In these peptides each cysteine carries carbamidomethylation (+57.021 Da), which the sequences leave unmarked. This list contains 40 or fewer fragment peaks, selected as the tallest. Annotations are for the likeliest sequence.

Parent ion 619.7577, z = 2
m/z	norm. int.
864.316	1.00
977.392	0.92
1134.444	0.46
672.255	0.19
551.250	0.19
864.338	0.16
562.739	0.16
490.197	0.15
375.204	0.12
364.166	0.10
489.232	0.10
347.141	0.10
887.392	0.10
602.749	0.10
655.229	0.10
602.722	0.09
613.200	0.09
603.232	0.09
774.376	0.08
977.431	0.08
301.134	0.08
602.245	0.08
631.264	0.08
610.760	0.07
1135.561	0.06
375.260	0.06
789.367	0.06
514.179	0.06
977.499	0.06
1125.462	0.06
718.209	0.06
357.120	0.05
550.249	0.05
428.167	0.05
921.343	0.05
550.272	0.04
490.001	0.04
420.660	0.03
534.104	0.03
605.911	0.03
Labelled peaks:
364.166 y(3) +CGK
550.249 y(4) +W
864.316 y(6) +Y(ph)A
977.392 y(7) +L
562.739 y(8)++ +F
375.204 b(3) +NFL
347.141 y(3)-NH3
610.760 precursor-H2O++
357.120 internal LY(ph)
Candidates, best first:
1) NFLY(ph)AWCGK: confident, 99%
Modifications: phosphorylation on Y4; Molecular formula: C55H76N13O16PS; Calculated mass: 1237.4991 Da; Precursor error: +1.4 ppm; Explained intensity: 47%; From protein: ATP-dependent RNA helicase A (DHX9, Q08211); Residues: 6-14; Stretches of unproven order: Y4-A5, C7-K9

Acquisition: The origin of the sample is Homo sapiens. The sample: strain: HEK293T; material: cell lysate; extract: TiO2 phosphopeptide enrichment. Digestion enzyme: trypsin.